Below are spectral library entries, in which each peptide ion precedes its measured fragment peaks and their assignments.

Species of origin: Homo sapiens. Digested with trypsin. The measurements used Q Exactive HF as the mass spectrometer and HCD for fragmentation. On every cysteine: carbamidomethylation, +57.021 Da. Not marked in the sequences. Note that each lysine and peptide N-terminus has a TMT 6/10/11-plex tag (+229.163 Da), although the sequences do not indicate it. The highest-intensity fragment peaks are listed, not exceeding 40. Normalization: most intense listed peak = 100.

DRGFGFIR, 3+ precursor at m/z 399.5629
<pre>
457.304|100
120.081|75 imm F
230.177|68
175.119|68 y1
230.170|62 intact tag
430.286|45
345.197|40 b1
458.281|32
498.339|31
343.261|30
248.181|24
511.345|23
441.245|22
384.297|22
492.293|22 y4
644.421|21
376.276|20
343.253|18
456.293|18
158.092|17 y1-NH3
473.329|17
429.309|17
369.744|14
609.371|14
110.072|14
541.293|14 b3-NH3
414.291|13
112.087|13 imm R-NH3
524.331|13
115.087|12
362.224|12
116.071|11
315.259|11
271.176|11 y2-NH3
273.212|11
272.172|10
381.708|10 b5(2+)
288.203|10 y2
136.076|10
439.266|10
</pre>
Estimated probability: 99%

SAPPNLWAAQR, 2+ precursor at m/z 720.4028
<pre>
230.170|100 intact tag
248.181|43
110.072|38
230.177|37
317.202|35 b1
388.239|31 b2
1052.564|28 y9
175.119|28 y1
159.092|26 imm W
360.244|24 a2
1285.676|22
208.533|20
696.388|20 b5
376.275|19
809.473|18 b6
248.187|15
289.207|14 a1
955.509|13 y8
212.103|12
309.156|11 internal PPN
1282.673|11
384.296|10
173.150|10
186.153|9
679.356|9 b5-NH3
188.160|8
1281.671|8
1035.537|7 y9-NH3
422.240|7 internal PPNL
1210.634|7
286.151|7 y2-NH3
1123.602|7 y10
158.092|6 y1-NH3
744.414|6 y6
572.330|6
325.187|6 internal PNL
175.157|6
608.319|6 internal PPNLW
116.071|6
301.244|6
</pre>
Estimated probability: 99%

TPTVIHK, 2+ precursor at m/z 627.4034
<pre>
230.170|100 intact tag
513.335|37 y2
376.276|33 y1
331.218|28 b1
248.181|28
110.072|27 imm H
923.588|25 y6
303.223|24 a1
230.177|20
175.119|15
287.192|12
208.291|12
173.150|12
600.393|10
248.187|10
741.471|10 b5
156.077|9
1099.680|8
298.176|8 internal PTV
344.211|8
176.160|8
529.318|8 b3
186.153|7
188.160|6
208.285|6
280.166|6 internal PTV-H2O
584.361|6
257.171|5
181.097|5
1096.672|5
528.334|5
393.234|5
605.389|4
199.108|4
301.244|4
384.296|4
1095.671|4
176.166|4
617.347|4
878.528|4 b6
</pre>
Estimated probability: 85%

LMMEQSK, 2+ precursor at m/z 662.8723
<pre>
230.170|100 intact tag
343.254|22 b1
376.276|19 y1
474.295|17 b2
489.360|15
315.259|13 a1
377.239|13
1170.614|12
835.414|10
448.276|10
1167.606|10
734.378|9 b4
982.490|8 y6
463.308|8 y2
230.176|8
349.243|8
591.367|8 y3
186.153|8
173.150|7
605.336|7 b3
851.449|7 y5
188.160|7
720.413|5 y4
862.436|5 b5
176.160|5
1166.618|4
248.181|4
601.388|4
1169.632|4
519.313|4
706.383|4 a4
110.072|4
420.281|4
633.356|4
574.340|3 y3-NH3
751.404|3
175.156|3
1095.565|3
967.474|2
248.187|2
</pre>
Estimated probability: 99%

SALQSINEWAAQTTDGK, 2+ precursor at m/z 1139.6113
<pre>
433.297|100 y2
230.170|73 intact tag
388.239|57 b2
629.382|52 b4
501.324|47 b3
716.414|44 b5
317.202|33 b1
360.244|22 a2
1072.583|19 b8
943.541|17 b7
750.420|17 y5
698.404|17 b5-H2O
473.329|16 a3
949.516|15 y7
649.372|13 y4
289.207|12 a1
1020.553|12 y8
601.388|12 a4
829.498|11 b6
548.325|11 y3
688.419|10 a5
376.276|10 y1
518.350|9
173.150|8
801.503|8 a6
861.451|7 y6-NH3
186.153|7
878.479|7 y6
811.488|6 b6-H2O
1258.664|6 b9
159.092|6 imm W
1044.588|6 a8
230.176|5
370.229|5 b2-H2O
244.093|5 internal NE
176.160|5
1206.632|4 y9
1330.705|4
188.160|4
430.172|4 internal NEW
</pre>
Estimated probability: 99%

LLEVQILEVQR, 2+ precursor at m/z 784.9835
<pre>
230.170|100 intact tag
110.072|81
817.412|66
463.742|35
812.508|32 b5
343.254|31 b1
477.739|30
703.369|30
585.381|29 b3
175.119|26 y1
315.259|22 a1
455.228|21
136.076|19
230.177|17
684.449|16 b4
575.312|15
456.338|14 b2
120.081|13
1411.833|12
376.276|12
243.134|12
925.592|11 b6
1414.843|11
402.246|11 y3
248.181|10
789.416|10
444.271|9
228.134|9
984.585|9 y8
1227.714|9 y10 13C
1226.712|8 y10
286.151|7 y2-NH3
469.226|7
534.281|7
954.471|7
242.150|7
816.407|6
188.160|6
224.114|6
186.153|6
</pre>
Estimated probability: 99%